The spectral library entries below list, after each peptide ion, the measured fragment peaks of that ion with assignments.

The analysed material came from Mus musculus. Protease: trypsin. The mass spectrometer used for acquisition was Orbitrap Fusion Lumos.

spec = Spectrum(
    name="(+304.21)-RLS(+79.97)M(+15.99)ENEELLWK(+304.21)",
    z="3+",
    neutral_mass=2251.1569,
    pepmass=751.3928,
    masses=[110.0709,112.0754,120.0804,136.0616,136.0754,152.0563,159.0914,167.0812,175.1073,175.1186,181.5883,183.1489,213.0867,230.1698,231.1611,232.1767,252.6823,262.1178,272.1235,289.1507,305.2140,310.6895,322.2159,357.2051,363.7319,388.2890,395.7315,404.2825,414.2562,418.2962,419.1925,434.2567,436.2182,450.3183,451.3195,476.7613,479.2726,482.2810,485.2760,517.2739,519.3109,522.3567,534.3425,535.7989,538.3515,549.7969,564.4037,567.7955,609.3269,623.3210,632.3189,634.3358,637.3120,637.3985,643.4197,655.3219,656.8615,663.3065,668.7219,679.8636,692.0490,695.3054,702.8589,719.8478,733.4073,776.3909,839.4283,863.5661,867.4227,931.0155,939.4979,958.5238,960.0165,974.5355,992.6065,999.0312,1000.5367,1009.0428,1072.5143,1162.5826,1199.6316,1227.6274,1291.6132,1291.6259,1312.7185,1340.7104,1425.8044,1453.7936,1502.6862,1517.7926,1657.8842,1779.9515,1895.9812,1899.9915,1930.0469,1933.0593,2055.1130,2089.1821,2153.1829,2171.1919],
    heights=[5,8,15,3,8,10,12,3,5,8,4,4,3,24,6,6,5,6,6,9,19,9,23,6,5,16,5,7,4,9,4,4,4,3,100,3,4,9,5,3,10,7,4,9,5,10,3,5,5,5,9,6,5,80,5,7,7,16,6,8,8,17,17,7,5,4,8,10,31,3,6,8,6,3,6,15,5,4,5,11,13,56,4,36,3,42,12,25,11,13,3,4,12,47,15,59,44,37,18,8],
    ann=["","","","","","","W immonium","","","","","","","","b1^2","","","","","","tag ion","y2-17^2","b3-98^2","","","","b4-98^2","","","","","","","","y1","","","","","b6-98^2","","","","","","","","","","","","","","y2","b3-98","","","","","","","b8^2","b9-98^2","","","","","y4","","","","","","","y5","","","","","b7-98","","","","b8-98","","","","","b9","b10-98","","","","","","","","","",""]
)
Confidence in the match: 99%

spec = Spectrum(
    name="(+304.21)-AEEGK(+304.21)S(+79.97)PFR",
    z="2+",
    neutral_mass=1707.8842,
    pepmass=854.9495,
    masses=[110.0709,112.0502,112.0867,136.0614,138.0546,148.8436,148.8538,148.8615,148.8817,148.8837,148.8914,152.0563,158.0920,173.1491,175.1186,181.0604,181.5869,185.0553,199.0710,216.0868,217.0816,227.0655,230.1698,232.1763,241.0815,245.0764,248.1935,258.1085,259.0922,305.2140,312.0489,312.1774,323.2245,348.2563,356.1085,362.2352,376.2508,388.2875,401.2295,402.2133,404.2824,419.2397,434.2571,451.3194,463.2833,488.2614,505.2935,540.2887,548.3717,576.3676,596.8444,618.3397,634.3359,655.3151,663.3690,691.3547,691.3935,727.9086,770.3430,775.9440,784.9483,787.9465,791.4088,791.9634,796.9539,797.4474,805.9604,814.9655,820.4355,871.3885,949.4772,977.5833,995.5929,1037.5590,1064.5056,1106.6257,1123.6564,1170.4596,1192.6801,1235.6688,1241.5049,1299.6981,1306.7017,1326.6571,1328.6718,1363.7296,1381.7488,1393.7572,1399.7635,1413.7719,1421.7643,1433.7579,1437.7679,1450.7753,1454.7896,1464.7654,1468.7825,1472.8004,1480.7778,1552.7618],
    heights=[2,3,1,6,2,1,3,4,3,3,2,8,1,1,12,1,2,1,1,1,3,1,8,1,3,4,1,1,1,6,3,13,2,2,2,1,5,2,1,2,1,21,1,3,4,2,3,2,2,4,1,1,3,1,1,1,8,2,1,3,3,1,2,3,3,5,69,34,3,1,1,6,3,2,2,4,1,1,8,3,2,1,2,1,2,1,6,2,1,2,1,2,20,13,100,2,5,26,21,2],
    ann=["","","R-17 immonium","","","","","","","","","","y1-17","","y1","","","","","","","","","","","","","","","tag ion","","","","a1","","","b1","","y3-18","y3-17","","y3","","","","y4-98","b2","","","","b6-98^2","y8-98^2","b3","","","b4","","","","","","","","","","","precursor-98^2","","","","","y6-98","","","","b5-17","b5","","b6-98","y8-98","","","","","","","","","","","","","","","","","","","",""]
)
Confidence in the match: 99%